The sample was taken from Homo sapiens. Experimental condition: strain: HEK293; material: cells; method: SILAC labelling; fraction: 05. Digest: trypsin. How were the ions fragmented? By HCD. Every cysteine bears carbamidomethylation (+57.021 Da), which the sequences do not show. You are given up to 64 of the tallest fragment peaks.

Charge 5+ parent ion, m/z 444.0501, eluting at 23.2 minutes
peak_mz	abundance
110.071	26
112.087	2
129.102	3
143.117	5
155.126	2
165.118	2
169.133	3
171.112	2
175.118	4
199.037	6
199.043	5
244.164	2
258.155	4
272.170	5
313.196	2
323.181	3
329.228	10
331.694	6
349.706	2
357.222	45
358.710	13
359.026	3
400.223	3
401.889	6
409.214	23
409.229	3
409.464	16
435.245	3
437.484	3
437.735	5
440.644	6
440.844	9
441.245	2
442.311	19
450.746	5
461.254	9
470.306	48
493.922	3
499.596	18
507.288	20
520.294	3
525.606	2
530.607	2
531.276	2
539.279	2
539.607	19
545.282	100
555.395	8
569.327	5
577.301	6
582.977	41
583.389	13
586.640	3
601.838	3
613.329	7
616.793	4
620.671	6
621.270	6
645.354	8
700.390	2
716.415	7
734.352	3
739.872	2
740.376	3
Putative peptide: RTVIIHDRPDITHPRHPR - almost certain, 99%
PTMs: none
Molecular formula: C96H158N36O25
Precursor mass error: -2.6 ppm
Share of listed intensity explained: 72%
Taxon: Homo sapiens
Neutral mass: 2215.214 Da
Peak identities:
  110.071 immonium H
  112.087 immonium R-17
  175.118 y1
  258.155 b2
  272.170 y2
  323.181 y5-17^2
  329.228 a3
  331.694 y5^2
  357.222 b3
  400.223 y6^2
  401.889 b10^3
  409.229 y3
  440.644 precursor-17^5
  440.844 precursor-17^5 M+1
  442.311 a4
  450.746 y7^2
  461.254 y11^3
  470.306 b4
  499.596 y12^3
  507.288 y8^2
  545.282 y13^3
  555.395 a5
  582.977 y14^3
  583.389 b5
  613.329 y10^2
  620.671 y15^3
  645.354 y5-17
  700.390 b12-18^2
  740.376 y12-17^2